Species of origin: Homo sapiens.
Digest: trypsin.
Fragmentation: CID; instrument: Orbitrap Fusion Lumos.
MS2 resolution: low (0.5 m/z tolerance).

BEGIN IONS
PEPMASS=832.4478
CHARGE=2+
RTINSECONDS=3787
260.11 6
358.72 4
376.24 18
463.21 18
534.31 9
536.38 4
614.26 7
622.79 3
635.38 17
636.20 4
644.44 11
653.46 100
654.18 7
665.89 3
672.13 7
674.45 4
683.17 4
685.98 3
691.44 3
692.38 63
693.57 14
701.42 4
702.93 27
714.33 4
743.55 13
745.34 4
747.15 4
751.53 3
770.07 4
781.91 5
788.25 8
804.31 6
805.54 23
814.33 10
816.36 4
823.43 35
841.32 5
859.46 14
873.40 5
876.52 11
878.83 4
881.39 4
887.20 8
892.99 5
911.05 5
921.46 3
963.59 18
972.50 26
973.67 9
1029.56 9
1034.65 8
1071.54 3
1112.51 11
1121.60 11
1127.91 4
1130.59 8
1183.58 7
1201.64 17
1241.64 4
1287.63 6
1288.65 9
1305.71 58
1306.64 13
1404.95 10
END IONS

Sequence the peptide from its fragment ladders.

With a charge of 2+, the precursor at m/z 832.4478 amounts to 1662.881 Da as a neutral molecule.

In the y series, reading runs from the C-terminus and begins at water plus a proton (19.018):
y1 376.24: +357.22 = K(+229.16)
y2 463.21: +86.97 = S
y3 534.31: +71.10 = A
y4 635.38: +101.07 = T
y5 692.38: +57.00 = G
y6 805.54: +113.16 = L/I
y7 876.52: +70.98 = A
y8 963.59: +87.07 = S
y9 1034.65: +71.06 = A
y10 1121.60: +86.95 = S
y12 1305.71: +184.11 = tentatively A + L/I, or P + S, order unknown
y13 1404.95: +99.24 = V
MH+ - last y ion: 258.94 = tentatively C(+57.02) + V, or M + Q, order unknown

b ladder, starting at 1.007 for a proton, read from the N-terminus:
b2 260.11: +259.10 = tentatively C(+57.02) + V, or M + Q, order unknown
b ion 701.42: +441.31 = unidentified residues
b ion 788.25: +86.83 = S
b ion 859.46: +71.21 = A
b ion 972.50: +113.04 = L/I
b ion 1029.56: +57.06 = G
b ion 1130.59: +101.03 = T
b ion 1201.64: +71.05 = A
b ion 1288.65: +87.01 = S
What is left from the last b ion to MH+ less water: 357.23 = K(+229.16)

From these steps alone: <259.10>V<184.11>SASALGTASK[TMT6plex]. Any L could be I.

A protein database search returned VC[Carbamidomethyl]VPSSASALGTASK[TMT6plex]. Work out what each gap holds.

259.10: VC[Carbamidomethyl], 259.099 by calculation
184.11: PS, 184.085 by calculation
Its calculated mass is 1662.881 Da, and the precursor gives 1662.881.

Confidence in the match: 0.99
Interpreted peaks:
- 376.24: y1
- 463.21: y2
- 534.31: y3
- 635.38: y4
- 692.38: y5
- 805.54: y6
- 876.52: y7
- 963.59: y8
- 1034.65: y9
- 1121.60: y10
- 1305.71: y12
- 653.46: y12++
- 1404.95: y13
- 702.93: y13++
- 260.11: b2
- 701.42: b7
- 788.25: b8
- 859.46: b9
- 972.50: b10
- 1029.56: b11
- 1130.59: b12
- 1201.64: b13
- 1288.65: b14
- 674.45: y5-H2O
- 1287.63: y12-H2O
- 644.44: y12-H2O++
- 841.32: b9-H2O
- 1112.51: b12-H2O
- 1183.58: b13-H2O
- 823.43: prec-H2O++
- 636.20: y4 M+1
- 693.57: y5 M+1
- 973.67: b10 M+1
- 1306.64: y12 M+1